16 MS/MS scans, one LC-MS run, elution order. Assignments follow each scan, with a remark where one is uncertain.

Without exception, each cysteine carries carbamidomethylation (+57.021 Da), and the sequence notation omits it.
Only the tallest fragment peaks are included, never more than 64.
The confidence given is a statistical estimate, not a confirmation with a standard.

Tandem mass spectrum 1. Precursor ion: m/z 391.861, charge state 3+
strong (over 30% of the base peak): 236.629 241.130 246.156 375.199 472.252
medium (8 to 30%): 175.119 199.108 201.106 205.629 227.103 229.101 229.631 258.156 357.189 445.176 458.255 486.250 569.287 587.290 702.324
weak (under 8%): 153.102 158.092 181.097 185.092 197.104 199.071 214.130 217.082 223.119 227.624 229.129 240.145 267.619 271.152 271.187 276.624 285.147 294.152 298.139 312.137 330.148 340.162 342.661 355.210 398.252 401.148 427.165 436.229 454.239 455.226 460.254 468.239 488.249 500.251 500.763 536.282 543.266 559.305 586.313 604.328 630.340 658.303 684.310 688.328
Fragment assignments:
mz,ion
158.09,y1-NH3
175.12,y1
199.07,internal-TD-H2O
199.11,internal-PE-CO
201.11,internal-PM-CO
217.08,internal-TD
227.10,internal-PE
227.62,y4-H2O++
229.10,internal-PM
229.13,y2-NH3
236.63,y4++
240.15,b2-H2O
241.13,b2-NH3
246.16,y2
258.16,b2
285.15,b5-H2O++
294.15,b5++
298.14,internal-PEA
312.14,internal-PMT-H2O
330.15,internal-PMT
342.66,b6-H2O++
355.21,b3
357.19,y3-H2O
375.20,y3
445.18,internal-PMTD
454.24,y4-H2O
455.23,y4-NH3
458.26,a4
468.24,b4-H2O
472.25,y4
486.25,b4
569.29,b5-H2O
587.29,parent++
684.31,b6-H2O
688.33,y6
702.32,b6
Suggested sequence: TRPMTDPEAR
Est. probability: 0.99
Formula: C47H80N16O17S
Matched intensity: 81%

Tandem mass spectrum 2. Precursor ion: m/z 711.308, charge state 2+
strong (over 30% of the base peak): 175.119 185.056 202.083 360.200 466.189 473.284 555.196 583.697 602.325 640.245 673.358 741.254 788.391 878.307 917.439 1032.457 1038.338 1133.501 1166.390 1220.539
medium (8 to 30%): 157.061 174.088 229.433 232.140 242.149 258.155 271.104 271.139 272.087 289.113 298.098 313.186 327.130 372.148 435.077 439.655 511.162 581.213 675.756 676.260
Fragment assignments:
mz,ion
174.09,a2
175.12,y1
185.06,b2-NH3
202.08,b2
271.10,b3-H2O
272.09,b3-NH3
289.11,b3
360.20,y3
372.15,b4-H2O
473.28,y4
602.33,y5
673.36,y6
788.39,y7
917.44,y8
1032.46,y9
1133.50,y10
1220.54,y11
Suggested sequence: SNSTDEDAELGQR
Est. probability: 0.99
Formula: C54H88N18O27
Matched intensity: 55%
Further peaks fit a co-eluting peptide: AALGACHCDMCR [z=2] - b4 313.19, y3 466.19, y4 581.21, y6 878.31, y7 1038.34, y9 1166.39

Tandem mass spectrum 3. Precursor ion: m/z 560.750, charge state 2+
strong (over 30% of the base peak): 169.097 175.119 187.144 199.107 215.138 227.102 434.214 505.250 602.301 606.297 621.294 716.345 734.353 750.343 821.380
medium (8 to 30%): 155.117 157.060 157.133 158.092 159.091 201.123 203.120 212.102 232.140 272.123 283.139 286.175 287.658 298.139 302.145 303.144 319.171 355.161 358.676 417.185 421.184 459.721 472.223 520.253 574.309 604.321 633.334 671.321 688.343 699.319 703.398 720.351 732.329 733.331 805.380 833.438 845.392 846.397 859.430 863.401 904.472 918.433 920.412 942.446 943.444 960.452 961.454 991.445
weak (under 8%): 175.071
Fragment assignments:
mz,ion
158.09,y1-NH3
175.07,a2
175.12,y1
272.12,a3
298.14,internal-PAE
421.18,y3
459.72,y8++
520.25,y4
732.33,y6-H2O
750.34,y6
821.38,y7
918.43,y8
Suggested sequence: SDPAETVMDR
Est. probability: 0.99
Formula: C44H73N13O19S
Matched intensity: 18%
Further peaks fit a co-eluting peptide: YRNPANPEQTWSGR [z=3] - y2 232.14, y3 319.17, b3 434.21, y4 505.25, b5 602.30, y5 606.30, b6 716.35, y6 734.35, y7 863.40, b8 942.45, y8 960.45

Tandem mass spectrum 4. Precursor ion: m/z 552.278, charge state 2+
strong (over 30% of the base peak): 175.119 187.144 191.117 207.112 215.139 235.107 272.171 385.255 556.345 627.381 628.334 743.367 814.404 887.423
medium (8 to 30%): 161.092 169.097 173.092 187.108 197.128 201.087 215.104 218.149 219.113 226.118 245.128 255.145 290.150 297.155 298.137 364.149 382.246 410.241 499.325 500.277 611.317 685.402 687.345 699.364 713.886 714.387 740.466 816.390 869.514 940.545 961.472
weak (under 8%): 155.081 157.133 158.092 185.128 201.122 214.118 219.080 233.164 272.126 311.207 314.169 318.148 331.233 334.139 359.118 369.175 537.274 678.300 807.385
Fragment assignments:
mz,ion
158.09,y1-NH3
175.12,y1
255.15,y2-NH3
272.17,y2
290.15,b3
334.14,internal-FAD
359.12,internal-DQD
385.26,y3
500.28,y4
611.32,y5-NH3
628.33,y5
743.37,y6
814.40,y7
961.47,y8
Suggested sequence: AAFADQDLPR
Est. probability: 0.99
Formula: C48H74N14O16
Matched intensity: 30%
Further peaks fit a co-eluting peptide: YAELAGPAIAK [z=2] - y2 218.15, b2 235.11, y3 331.23, b3 364.15, y5 499.33, y6 556.35, y7 627.38, y8 740.47, y10 940.55

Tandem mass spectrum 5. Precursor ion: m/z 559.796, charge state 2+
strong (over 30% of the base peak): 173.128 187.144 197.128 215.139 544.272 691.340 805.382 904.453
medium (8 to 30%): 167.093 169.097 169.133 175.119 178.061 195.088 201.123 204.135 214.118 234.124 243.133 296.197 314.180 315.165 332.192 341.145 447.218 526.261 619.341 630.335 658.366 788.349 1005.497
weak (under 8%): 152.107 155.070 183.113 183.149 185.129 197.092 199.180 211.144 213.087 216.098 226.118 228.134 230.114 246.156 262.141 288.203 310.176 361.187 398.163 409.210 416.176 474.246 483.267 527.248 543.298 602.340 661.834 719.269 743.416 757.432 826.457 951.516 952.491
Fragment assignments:
mz,ion
173.13,internal-TV-CO
183.11,internal-TV-H2O
187.14,a2
197.13,b2-H2O
201.12,internal-TV
204.14,y2
213.09,internal-PD
214.12,internal-VN
215.14,b2
296.20,b3-H2O
314.18,y3-H2O
315.17,y3-NH3
332.19,y3
341.15,internal-PDQ
361.19,internal-VNF
447.22,y4
526.26,y5-H2O
527.25,y5-NH3
544.27,y5
691.34,y6
788.35,y7-NH3
805.38,y7
904.45,y8
1005.50,y9
Suggested sequence: ITVNFPDQGK
Est. probability: 0.99
Formula: C50H79N13O16
Matched intensity: 69%

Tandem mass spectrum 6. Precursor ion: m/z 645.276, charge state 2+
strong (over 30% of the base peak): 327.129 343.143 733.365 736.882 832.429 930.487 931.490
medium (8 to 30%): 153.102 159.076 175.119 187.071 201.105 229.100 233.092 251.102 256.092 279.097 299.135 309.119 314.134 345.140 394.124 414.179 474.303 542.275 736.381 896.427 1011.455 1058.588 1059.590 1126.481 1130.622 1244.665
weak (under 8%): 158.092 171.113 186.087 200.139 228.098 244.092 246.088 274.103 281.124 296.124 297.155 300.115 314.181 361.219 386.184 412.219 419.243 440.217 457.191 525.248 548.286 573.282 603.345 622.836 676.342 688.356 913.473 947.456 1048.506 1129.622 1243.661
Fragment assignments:
mz,ion
158.09,y1-NH3
175.12,y1
251.10,a2
279.10,b2
394.12,b3
419.24,y3
548.29,y4
676.34,y5
733.37,y6
896.43,y7
1011.46,y8
1126.48,y9
Suggested sequence: YDDYGQEMLR
Est. probability: 0.99
Formula: C55H80N14O20S
Matched intensity: 19%

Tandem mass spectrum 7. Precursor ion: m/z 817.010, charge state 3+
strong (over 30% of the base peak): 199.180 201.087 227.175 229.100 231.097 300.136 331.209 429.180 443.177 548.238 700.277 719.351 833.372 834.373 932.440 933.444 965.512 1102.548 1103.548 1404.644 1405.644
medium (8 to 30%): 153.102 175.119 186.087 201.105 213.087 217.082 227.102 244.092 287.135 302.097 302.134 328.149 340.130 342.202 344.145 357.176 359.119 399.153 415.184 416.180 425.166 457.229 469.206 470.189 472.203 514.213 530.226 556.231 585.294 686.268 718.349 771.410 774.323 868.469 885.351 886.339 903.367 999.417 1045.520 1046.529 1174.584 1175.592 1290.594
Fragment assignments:
mz,ion
186.09,b2
231.10,y2-H2O
287.14,b3
302.13,y3-H2O
399.15,b4-NH3
416.18,b4
469.21,b5-H2O
470.19,b5-NH3
530.23,y5-H2O
548.24,y5
556.23,b6-H2O
686.27,b7-NH3
774.32,b8
885.35,b9-H2O
886.34,b9-NH3
903.37,b9
Suggested sequence: ANTEASEAEPETDAADVAEPMAET
Est. probability: 0.90
Formula: C98H153N25O46S
Matched intensity: 18%

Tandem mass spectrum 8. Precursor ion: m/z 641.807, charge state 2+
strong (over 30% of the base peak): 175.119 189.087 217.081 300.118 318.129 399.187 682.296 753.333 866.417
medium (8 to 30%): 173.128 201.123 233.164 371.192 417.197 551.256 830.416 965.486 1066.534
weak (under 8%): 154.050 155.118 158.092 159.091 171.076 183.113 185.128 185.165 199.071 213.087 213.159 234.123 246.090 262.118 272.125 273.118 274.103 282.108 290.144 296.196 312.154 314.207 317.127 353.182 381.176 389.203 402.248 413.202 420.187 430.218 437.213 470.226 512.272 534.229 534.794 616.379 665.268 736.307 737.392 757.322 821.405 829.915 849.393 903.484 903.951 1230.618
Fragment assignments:
mz,ion
158.09,y1-NH3
173.13,internal-TV-CO
175.12,y1
183.11,internal-TV-H2O
185.13,internal-IA
185.17,internal-VI-CO
189.09,a2
199.07,b2-H2O
201.12,internal-TV
213.16,internal-VI
217.08,b2
234.12,internal-NF-CO
246.09,internal-MN
262.12,internal-NF
273.12,y2-NH3
290.14,y2
296.20,internal-TVI-H2O
300.12,b3-H2O
314.21,internal-TVI
317.13,internal-AMN
318.13,b3
389.20,a4
399.19,b4-H2O
417.20,b4
420.19,y3-NH3
437.21,y3
512.27,b5-H2O
534.23,y4-NH3
551.26,y4
665.27,y5-NH3
682.30,y5
736.31,y6-NH3
753.33,y6
849.39,y7-NH3
866.42,y7
965.49,y8
1066.53,y9
Suggested sequence: SETVIAMNFDR
Est. probability: 0.99
Formula: C54H87N15O19S
Matched intensity: 85%

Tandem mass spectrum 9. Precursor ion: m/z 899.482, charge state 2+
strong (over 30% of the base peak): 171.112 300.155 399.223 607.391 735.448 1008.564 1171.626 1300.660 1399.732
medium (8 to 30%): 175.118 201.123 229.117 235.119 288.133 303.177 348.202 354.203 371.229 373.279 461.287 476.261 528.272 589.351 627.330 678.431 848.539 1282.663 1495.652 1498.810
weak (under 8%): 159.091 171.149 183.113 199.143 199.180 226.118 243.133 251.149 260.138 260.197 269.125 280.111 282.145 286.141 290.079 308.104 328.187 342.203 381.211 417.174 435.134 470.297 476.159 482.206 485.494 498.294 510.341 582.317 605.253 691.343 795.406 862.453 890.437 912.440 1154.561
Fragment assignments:
mz,ion
171.11,b2
171.15,internal-VV-CO
199.14,internal-VV
201.12,internal-EV-CO
226.12,internal-GAP
229.12,internal-EV
235.12,internal-PH
243.13,internal-LE
251.15,internal-HL
260.20,y2
282.15,b3-H2O
300.16,b3
328.19,internal-EVV
342.20,internal-LEV
348.20,internal-PHL
371.23,a4
373.28,y3
381.21,b4-H2O
399.22,b4
461.29,internal-PHLL
470.30,a5
498.29,b5
510.34,y4
607.39,y5
627.33,b6
678.43,y6
735.45,y7
848.54,y8
862.45,y15-NH3++
1008.56,y9
1171.63,y10
1282.66,y11-H2O
1300.66,y11
1399.73,y12
1498.81,y13
Suggested sequence: GLEVVEYCIGAPHLLK
Est. probability: 0.99
Formula: C82H132N20O23S
Matched intensity: 80%

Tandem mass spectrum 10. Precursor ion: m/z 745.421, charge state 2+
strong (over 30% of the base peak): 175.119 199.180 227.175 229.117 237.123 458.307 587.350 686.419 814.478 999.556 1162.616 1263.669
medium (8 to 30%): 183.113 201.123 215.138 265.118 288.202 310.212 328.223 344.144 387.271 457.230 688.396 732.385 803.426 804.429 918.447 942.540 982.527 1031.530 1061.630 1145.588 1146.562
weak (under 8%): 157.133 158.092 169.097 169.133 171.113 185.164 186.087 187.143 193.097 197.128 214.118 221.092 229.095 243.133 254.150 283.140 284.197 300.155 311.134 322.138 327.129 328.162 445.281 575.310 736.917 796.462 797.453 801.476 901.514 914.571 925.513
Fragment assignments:
mz,ion
158.09,y1-NH3
171.11,internal-GL
175.12,y1
186.09,internal-GQ
187.14,internal-LT-CO
193.10,internal-YG-CO
197.13,internal-LT-H2O
199.18,a2
215.14,internal-LT
221.09,internal-YG
227.18,b2
237.12,internal-TY-CO
265.12,internal-TY
284.20,internal-GLL
288.20,y2
300.16,internal-EGL
310.21,b3-H2O
322.14,internal-TYG
328.22,b3
458.31,y4
587.35,y5
686.42,y6
796.46,y7-H2O
797.45,y7-NH3
804.43,b7
814.48,y7
925.51,y8-NH3
942.54,y8
982.53,y9-NH3
999.56,y9
1145.59,y10-NH3
1162.62,y10
1263.67,y11
Suggested sequence: LLTYGQQVEGLLR
Est. probability: 0.99
Formula: C67H112N18O20
Matched intensity: 73%
Further peaks fit a co-eluting peptide: IDLDIDATEDLVR [z=2] - b2 229.12, y3 387.27, b4 457.23, y6 732.39, y7 803.43, y8 918.45, y9 1031.53, y10 1146.56

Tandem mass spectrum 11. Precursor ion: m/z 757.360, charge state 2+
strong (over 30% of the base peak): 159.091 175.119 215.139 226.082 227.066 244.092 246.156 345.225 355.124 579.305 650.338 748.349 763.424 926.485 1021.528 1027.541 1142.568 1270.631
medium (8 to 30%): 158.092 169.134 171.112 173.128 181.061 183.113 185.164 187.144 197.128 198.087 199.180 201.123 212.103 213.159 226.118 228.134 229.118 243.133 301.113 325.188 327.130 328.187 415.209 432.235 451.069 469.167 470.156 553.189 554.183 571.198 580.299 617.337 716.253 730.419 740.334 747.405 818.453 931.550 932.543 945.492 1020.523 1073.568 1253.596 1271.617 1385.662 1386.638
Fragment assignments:
mz,ion
158.09,y1-NH3
159.09,imm(W)
175.12,y1
226.08,b2-H2O
227.07,b2-NH3
244.09,b2
246.16,y2
355.12,b3-NH3
415.21,y3-NH3
432.24,y3
469.17,b4-H2O
470.16,b4-NH3
571.20,b5-NH3
579.31,y4
650.34,y5
748.35,parent-H2O++
763.42,y6
926.49,y7
1027.54,y8
1142.57,y9
1253.60,y10-NH3
1270.63,y10
1385.66,y11
Suggested sequence: QDQDTYLAFWAR
Est. probability: 0.99
Formula: C69H96N18O21
Matched intensity: 59%

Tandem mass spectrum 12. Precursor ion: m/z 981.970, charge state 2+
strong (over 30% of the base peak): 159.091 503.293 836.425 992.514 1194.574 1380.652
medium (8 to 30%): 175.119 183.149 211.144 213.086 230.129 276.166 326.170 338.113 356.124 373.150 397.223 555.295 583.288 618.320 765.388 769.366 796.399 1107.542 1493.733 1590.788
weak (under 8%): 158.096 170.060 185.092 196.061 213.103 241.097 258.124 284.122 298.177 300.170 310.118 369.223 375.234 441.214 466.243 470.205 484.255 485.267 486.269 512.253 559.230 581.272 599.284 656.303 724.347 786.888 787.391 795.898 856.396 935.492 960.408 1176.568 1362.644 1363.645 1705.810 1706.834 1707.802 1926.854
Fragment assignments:
mz,ion
159.09,imm(W)
175.12,y1
183.15,internal-PL-CO
185.09,internal-DP-CO
211.14,internal-PL
213.09,internal-DP
230.13,a2
258.12,b2
276.17,y2
284.12,internal-ADP
300.17,internal-LW
326.17,internal-DPL
373.15,b3
375.23,y3
397.22,internal-PLW
470.21,b4
484.26,internal-PLWS
486.27,y4-NH3
503.29,y4
512.25,internal-DPLW
555.30,a5
583.29,b5
599.28,internal-PLWSD
618.32,y5
656.30,internal-PLWSDG
765.39,y6
769.37,b6
786.89,y14-H2O++
787.39,y14-NH3++
795.90,y14++
796.40,y14++ M+1
836.43,y7
856.40,b7
935.49,y8
992.51,y9
1107.54,y10
1176.57,y11-H2O
1194.57,y11
1362.64,y12-H2O
1363.65,y12-H2O M+1
1380.65,y12
1493.73,y13
1590.79,y14
1705.81,y15
Suggested sequence: WADPLWSDGVAFDQVTR
Est. probability: 0.99
Formula: C90H127N23O27
Matched intensity: 89%

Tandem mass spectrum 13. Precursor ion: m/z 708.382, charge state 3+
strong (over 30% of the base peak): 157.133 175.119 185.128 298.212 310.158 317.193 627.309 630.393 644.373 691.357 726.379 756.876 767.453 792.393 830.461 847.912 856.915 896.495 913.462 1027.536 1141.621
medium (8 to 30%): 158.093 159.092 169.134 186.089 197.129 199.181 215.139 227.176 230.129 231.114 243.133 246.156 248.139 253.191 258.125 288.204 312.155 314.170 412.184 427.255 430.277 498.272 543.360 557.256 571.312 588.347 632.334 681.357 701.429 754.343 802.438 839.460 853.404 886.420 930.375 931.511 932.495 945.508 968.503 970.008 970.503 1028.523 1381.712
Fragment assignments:
mz,ion
157.13,a2
158.09,y1-NH3
159.09,imm(W)
175.12,y1
185.13,b2
288.20,y2
298.21,b3
314.17,internal-VVD
412.18,internal-PAGAD
644.37,y6
756.88,y14-NH3++
792.39,y15-NH3++
830.46,y7
913.46,y18++
931.51,y8
970.01,y19++
970.50,y19++ M+1
1028.52,y9-H2O
Suggested sequence: LALPAGADLGVVDTWGAEVIR
Est. probability: 0.90
Formula: C96H155N25O29
Matched intensity: 37%

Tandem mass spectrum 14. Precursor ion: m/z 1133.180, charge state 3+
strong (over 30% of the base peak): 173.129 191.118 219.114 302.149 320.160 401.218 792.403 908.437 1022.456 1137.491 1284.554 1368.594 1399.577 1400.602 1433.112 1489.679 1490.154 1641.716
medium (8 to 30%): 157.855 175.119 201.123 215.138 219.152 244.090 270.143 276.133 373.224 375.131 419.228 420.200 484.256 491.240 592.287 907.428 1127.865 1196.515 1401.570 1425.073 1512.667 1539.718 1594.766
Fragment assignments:
mz,ion
173.13,internal-SL-CO
175.12,y1
201.12,internal-SL
215.14,internal-TI
401.22,b4-H2O
419.23,b4
420.20,y3
491.24,y4
592.29,y5
792.40,y7
907.43,y8
1022.46,y9
1137.49,y10
1284.55,y11
1399.58,y12
1489.68,b26++
1490.15,y25++
1512.67,y13
1641.72,y14
Suggested sequence: FGTIVENM(+15.99)VFDEETKELDFDDDSLTANMR
Est. probability: 0.50
Next best: FGTVIENM(+15.99)VFDEETKELDFDDDSLTANMR [0.25]; none of these [0.25]
The order of two neighbouring residues is in doubt.

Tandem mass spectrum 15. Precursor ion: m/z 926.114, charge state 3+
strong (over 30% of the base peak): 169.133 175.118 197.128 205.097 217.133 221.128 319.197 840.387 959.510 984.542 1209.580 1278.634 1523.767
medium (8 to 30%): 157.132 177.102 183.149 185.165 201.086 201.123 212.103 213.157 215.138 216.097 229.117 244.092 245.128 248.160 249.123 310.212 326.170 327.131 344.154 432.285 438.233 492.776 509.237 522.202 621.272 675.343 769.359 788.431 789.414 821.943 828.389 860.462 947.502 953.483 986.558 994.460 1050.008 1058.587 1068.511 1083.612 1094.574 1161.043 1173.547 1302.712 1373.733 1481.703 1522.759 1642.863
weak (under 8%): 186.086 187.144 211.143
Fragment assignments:
mz,ion
177.10,a2
205.10,b2
248.16,y2
319.20,y3
432.29,y4
522.20,b5
621.27,b6
860.46,y8
947.50,y9
1094.57,y10
1209.58,y11
1481.70,y14
Suggested sequence: GFMDAVSFPVLMSNADFSGEELLATK
Est. probability: 0.90
Formula: C124H190N28O40S2
Matched intensity: 18%

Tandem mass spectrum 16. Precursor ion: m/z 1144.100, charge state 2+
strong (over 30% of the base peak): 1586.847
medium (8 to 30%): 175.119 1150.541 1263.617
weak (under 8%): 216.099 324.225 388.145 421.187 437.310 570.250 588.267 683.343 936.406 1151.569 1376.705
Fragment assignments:
mz,ion
175.12,y1
216.10,internal-SQ
324.23,internal-IPI
388.15,internal-QSGD
421.19,y3
437.31,internal-IPIL
570.25,b6-H2O
588.27,b6
683.34,b7-H2O
936.41,y8
1150.54,y10
1263.62,y11
1376.71,y12
1586.85,y14
Suggested sequence: LSQSGDIPILLLTALSEDMDR
Est. probability: 0.90
Formula: C98H167N25O35S
Matched intensity: 98%

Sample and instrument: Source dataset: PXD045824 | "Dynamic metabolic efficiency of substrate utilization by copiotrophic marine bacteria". The study's record names Alteromonas macleodii and Ruegeria pomeroyi DSS-3. Digestion: trypsin. MS/MS acquired on Orbitrap Fusion.